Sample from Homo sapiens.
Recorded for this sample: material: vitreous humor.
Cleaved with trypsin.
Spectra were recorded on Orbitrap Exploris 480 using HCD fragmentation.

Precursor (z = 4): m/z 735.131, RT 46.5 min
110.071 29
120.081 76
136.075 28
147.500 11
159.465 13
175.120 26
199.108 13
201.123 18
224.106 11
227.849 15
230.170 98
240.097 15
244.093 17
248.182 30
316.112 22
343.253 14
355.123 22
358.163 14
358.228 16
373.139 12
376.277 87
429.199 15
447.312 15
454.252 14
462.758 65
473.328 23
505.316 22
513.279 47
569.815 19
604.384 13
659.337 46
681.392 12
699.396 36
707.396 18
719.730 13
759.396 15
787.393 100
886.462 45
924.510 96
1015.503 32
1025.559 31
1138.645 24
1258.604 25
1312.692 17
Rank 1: [+229.1629]-QWDQVEQDLADELITPQGHEK[+229.1629]
Confidence in the match: confident
Formula: C123[13C]8H203N31[15N]2O43
Calculated mass: 2936.4922 Da
Explained intensity: 71%
Backbone bonds with an ion: 12 of 20
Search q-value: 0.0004
From protein: N-acetylglucosamine-1-phosphotransferase subunit gamma (GNPTG, Q9UJJ9)
Position in protein: 187-207
Precursor neutral mass: 2936.495 Da
Identified fragments: 110.071 -> immonium H, 199.108 -> int TP, 230.170 -> tag ion, 244.093 -> int DQ, 316.112 -> int ADE, 358.163 -> int DEL, 358.228 -> b1, 376.277 -> y1, 429.199 -> int LADE, 454.252 -> y6-NH3++, 462.758 -> y6++, 505.316 -> y2, 513.279 -> y7++, 569.815 -> y8++, 659.337 -> b3, 681.392 -> y4-H2O, 699.396 -> y4, 759.396 -> a4, 787.393 -> b4, 886.462 -> b5, 924.510 -> y6, 1015.503 -> b6, 1025.559 -> y7, 1138.645 -> y8, 1258.604 -> b8